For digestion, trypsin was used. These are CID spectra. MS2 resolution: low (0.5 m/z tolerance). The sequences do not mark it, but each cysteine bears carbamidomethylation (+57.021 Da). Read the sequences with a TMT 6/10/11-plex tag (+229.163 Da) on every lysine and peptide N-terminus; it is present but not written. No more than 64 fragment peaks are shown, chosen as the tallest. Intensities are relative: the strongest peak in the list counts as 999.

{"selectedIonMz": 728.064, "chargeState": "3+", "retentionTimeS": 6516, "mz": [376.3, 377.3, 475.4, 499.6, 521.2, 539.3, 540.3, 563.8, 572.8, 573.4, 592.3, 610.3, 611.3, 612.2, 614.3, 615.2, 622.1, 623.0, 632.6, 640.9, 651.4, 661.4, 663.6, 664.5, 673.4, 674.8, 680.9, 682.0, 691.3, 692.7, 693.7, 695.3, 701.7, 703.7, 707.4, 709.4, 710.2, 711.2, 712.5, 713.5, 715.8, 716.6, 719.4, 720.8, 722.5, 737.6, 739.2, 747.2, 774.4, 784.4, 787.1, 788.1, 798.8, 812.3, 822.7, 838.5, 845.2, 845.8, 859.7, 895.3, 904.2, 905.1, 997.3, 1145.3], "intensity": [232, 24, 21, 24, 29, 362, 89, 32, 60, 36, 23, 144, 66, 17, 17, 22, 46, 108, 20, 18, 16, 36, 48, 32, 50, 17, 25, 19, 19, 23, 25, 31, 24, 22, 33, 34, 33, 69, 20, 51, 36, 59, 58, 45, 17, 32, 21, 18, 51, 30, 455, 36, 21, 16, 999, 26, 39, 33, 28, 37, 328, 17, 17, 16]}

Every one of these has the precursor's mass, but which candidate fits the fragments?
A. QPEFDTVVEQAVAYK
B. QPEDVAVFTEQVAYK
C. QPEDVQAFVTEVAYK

Answer: C

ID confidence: high
Peak identities: 376.3 y1; 539.3 y2; 610.3 y3; 709.4 y4; 838.5 y5; 787.1 b12(2+); 822.7 b13(2+); 904.2 b14(2+); 377.3 y1 iso1; 540.3 y2 iso1; 611.3 y3 iso1